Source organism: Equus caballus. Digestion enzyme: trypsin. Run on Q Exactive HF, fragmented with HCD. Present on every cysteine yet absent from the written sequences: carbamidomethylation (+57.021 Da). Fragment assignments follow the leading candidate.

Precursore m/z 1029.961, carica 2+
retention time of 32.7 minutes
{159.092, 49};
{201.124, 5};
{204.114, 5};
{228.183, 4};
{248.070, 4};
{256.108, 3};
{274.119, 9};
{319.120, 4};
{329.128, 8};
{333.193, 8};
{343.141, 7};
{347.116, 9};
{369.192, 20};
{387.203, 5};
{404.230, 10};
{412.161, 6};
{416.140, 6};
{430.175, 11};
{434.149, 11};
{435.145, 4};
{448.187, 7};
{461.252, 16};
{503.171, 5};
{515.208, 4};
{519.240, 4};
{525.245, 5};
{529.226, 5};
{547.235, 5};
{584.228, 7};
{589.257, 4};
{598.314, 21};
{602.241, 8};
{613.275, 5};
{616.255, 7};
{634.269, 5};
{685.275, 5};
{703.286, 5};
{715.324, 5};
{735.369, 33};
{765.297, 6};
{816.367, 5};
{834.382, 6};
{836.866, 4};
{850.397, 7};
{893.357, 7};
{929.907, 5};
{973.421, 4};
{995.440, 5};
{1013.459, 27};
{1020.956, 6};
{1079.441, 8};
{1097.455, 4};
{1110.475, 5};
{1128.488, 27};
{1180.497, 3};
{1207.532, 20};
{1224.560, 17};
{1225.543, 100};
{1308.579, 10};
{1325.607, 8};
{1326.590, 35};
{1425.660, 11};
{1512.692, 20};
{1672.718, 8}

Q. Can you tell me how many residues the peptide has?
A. Peptide length = 17 residues.

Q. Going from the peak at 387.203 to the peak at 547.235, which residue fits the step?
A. Here the gap is 160.032, a match for cysteine (C) with carbamidomethylation with its residue mass of 160.031.

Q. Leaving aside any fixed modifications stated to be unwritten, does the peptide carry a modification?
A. Yes. Modification list: deamidation on N9.

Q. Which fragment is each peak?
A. 333.193 y2 +WK; 404.230 y3 +A; 461.252 y4 +G; 598.314 y5 +H; 735.369 y6 +H; 850.397 y7 +D; 1013.459 y8 +Y; 1128.488 y9 +N(deam); 1225.543 y10 +P; 613.275 y10^2; 1326.590 y11 +T; 1425.660 y12 +V; 1512.692 y13 +S; 1672.718 y14 +C; 836.866 y14^2; 929.907 y15^2 +W; 973.421 y16^2 +S; 201.124 b2 +IS; 387.203 b3 +W; 547.235 b4 +C; 634.269 b5 +S; 834.382 b7 +VT; 1110.475 y9-H2O; 1207.532 y10-H2O; 1308.579 y11-H2O; 369.192 b3-H2O; 529.226 b4-H2O; 616.255 b5-H2O; 715.324 b6-H2O; 816.367 b7-H2O; 519.240 a4; 1020.956 parent-H2O^2; 248.070 CS internal; 256.108 SW-H2O internal; 274.119 SW internal; 347.116 WC internal; 416.140 SWC-H2O internal; 434.149 SWC internal; 448.187 CSVT internal; 765.297 PN(deam)YDHH internal; 159.092 imm(W)

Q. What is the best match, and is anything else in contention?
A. ISWCSVTPN(deam)YDHHGAWK - 99%

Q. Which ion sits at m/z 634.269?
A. The peak at m/z 634.269 belongs to b5, i.e. the first 5 residues (ISWCS), charge 1+.